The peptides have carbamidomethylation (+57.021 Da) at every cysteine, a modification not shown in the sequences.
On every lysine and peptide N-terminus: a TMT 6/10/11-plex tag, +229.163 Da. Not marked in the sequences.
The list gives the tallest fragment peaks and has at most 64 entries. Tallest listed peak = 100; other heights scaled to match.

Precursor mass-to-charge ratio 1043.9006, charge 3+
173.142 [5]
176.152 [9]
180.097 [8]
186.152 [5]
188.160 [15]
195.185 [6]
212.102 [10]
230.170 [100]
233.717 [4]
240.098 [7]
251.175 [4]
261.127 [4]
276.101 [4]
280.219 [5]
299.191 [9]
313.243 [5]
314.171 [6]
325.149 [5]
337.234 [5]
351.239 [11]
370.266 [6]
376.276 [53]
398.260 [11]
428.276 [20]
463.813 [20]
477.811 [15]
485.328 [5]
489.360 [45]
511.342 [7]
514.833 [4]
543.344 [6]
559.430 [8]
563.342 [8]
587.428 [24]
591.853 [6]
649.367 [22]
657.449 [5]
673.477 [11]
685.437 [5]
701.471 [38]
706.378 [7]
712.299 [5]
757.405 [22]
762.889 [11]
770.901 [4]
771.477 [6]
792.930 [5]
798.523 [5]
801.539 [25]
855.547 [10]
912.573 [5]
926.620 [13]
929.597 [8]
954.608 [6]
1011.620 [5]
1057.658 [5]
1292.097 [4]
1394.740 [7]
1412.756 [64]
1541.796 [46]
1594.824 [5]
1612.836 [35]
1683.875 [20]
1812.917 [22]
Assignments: 376.276 = y1, 489.360 = y2, 801.539 = y5, 929.597 = y6, 1057.658 = y7, 587.428 = b1, 701.471 = b2, 351.239 = b2^2, 798.523 = b3, 855.547 = b4, 428.276 = b4^2, 954.608 = b5, 477.811 = b5^2, 563.342 = b7^2, 591.853 = b8^2, 649.367 = b9^2, 1412.756 = b10, 1541.796 = b11, 1612.836 = b12, 1683.875 = b13, 1812.917 = b14, 912.573 = y6-17, 1394.740 = b10-18, 762.889 = b11-17^2, 1594.824 = b12-18, 559.430 = a1, 673.477 = a2, 926.620 = a5, 212.102 = NP internal, 261.127 = LM(+15.99) internal, 276.101 = M(+15.99)Q internal, 314.171 = AEL internal, 230.170 = tag ion
Sequences that fit:
1. KNPGVGNGDDEAAELM(+15.99)QQVNVLK - near certain
Calculated mass: 3128.6744 Da; Precursor mass error: +1.8 ppm; Protein's organism: Homo sapiens; Measured neutral mass: 3128.680 Da; Residues whose order the peaks leave open: G6-N7, L15-M16, V19-V21

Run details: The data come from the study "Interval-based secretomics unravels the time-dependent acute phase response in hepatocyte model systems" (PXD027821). organism=Homo sapiens. Conditions of this sample: material: secretome (cell culture supernatant). Proteins were digested with trypsin. The spectra were recorded on Q Exactive.